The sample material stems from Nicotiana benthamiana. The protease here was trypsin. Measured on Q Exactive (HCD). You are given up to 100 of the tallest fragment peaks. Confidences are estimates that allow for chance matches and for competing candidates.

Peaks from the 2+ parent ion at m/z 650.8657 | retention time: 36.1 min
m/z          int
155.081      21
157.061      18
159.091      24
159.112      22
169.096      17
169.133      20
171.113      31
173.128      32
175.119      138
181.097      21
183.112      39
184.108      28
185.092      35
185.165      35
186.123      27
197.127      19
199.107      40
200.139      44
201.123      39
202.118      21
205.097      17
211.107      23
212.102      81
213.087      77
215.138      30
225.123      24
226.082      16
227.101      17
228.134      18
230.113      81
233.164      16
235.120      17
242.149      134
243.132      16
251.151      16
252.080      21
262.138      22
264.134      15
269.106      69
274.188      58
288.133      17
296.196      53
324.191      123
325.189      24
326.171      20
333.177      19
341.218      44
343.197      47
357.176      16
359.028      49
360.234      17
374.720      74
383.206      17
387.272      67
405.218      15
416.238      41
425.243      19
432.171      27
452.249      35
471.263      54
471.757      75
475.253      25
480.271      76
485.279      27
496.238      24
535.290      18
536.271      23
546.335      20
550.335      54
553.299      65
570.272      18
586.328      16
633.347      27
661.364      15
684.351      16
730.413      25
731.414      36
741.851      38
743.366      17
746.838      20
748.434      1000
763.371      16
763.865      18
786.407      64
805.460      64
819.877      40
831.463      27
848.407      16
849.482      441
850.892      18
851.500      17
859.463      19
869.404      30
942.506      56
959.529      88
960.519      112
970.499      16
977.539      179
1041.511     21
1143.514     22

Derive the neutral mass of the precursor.
Using (m/z − 1.00728) × 2, the mass is 1299.717 Da.

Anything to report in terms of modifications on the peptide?
Yes, the following: cyclisation to pyroglutamate on the N-terminus.

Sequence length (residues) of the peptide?
11 residues.

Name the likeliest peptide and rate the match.
- [-17.0265]-QVIQTPTYIVR (99%)

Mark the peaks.
  748.434 y6
  849.482 y7
  977.539 y8
  175.119 y1
  242.149 int. IQ
  324.191 b3
  960.519 y8-NH3
  959.529 y8-H2O
  212.102 int. QT-H2O
  230.113 int. QT
  480.271 y8-H2O++
  374.720 y6++
  387.272 y3
  553.299 b5
  274.188 y2
  550.335 y4
  296.196 a3
  343.197 int. IQT
  341.218 int. VIQ
  416.238 y7-H2O++
  199.107 int. TP
  183.112 a2
  731.414 y6-NH3
  452.249 b4
  171.113 int. TP-CO
  831.463 y7-H2O
  475.253 int. PTYI
  325.189 int. IQT-H2O
  211.107 b2
  536.271 b5-NH3
  202.118 int. QT-CO
  181.097 int. TP-H2O
  425.243 y7++
  535.290 b5-H2O

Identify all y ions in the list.
y1, y2, y3, y4, y6, y7 and y8.

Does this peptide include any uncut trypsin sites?
No missed sites.